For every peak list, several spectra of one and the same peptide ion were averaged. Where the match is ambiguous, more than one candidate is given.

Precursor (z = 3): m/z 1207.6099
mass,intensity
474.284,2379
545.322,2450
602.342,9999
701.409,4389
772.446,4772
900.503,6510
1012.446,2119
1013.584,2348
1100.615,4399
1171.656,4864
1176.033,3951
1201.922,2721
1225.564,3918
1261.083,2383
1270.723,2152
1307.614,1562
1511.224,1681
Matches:
- LIVSSHNYEYTPSC(cam)EEITNLVASIQAVGADIVK (0.90)
Calculated mass: 3619.8080 Da | Intensity explained: 94% | Backbone bonds with an ion: 11 of 32 | Residues whose order the peaks leave open: L1-T11, P12-L20, D30-K33
Peak assignments: {"602.342": "y6", "900.503": "y9", "1171.656": "y12", "772.446": "y8", "1100.615": "y11", "701.409": "y7", "1176.033": "b20++", "1225.564": "b21++", "1201.922": "precursor-NH3+++", "545.322": "y5", "1261.083": "b22++", "474.284": "y4", "1013.584": "y10", "1270.723": "y13", "1307.614": "b11"}

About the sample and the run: The analysed material came from Zea mays. MS2 fragmentation method: CID.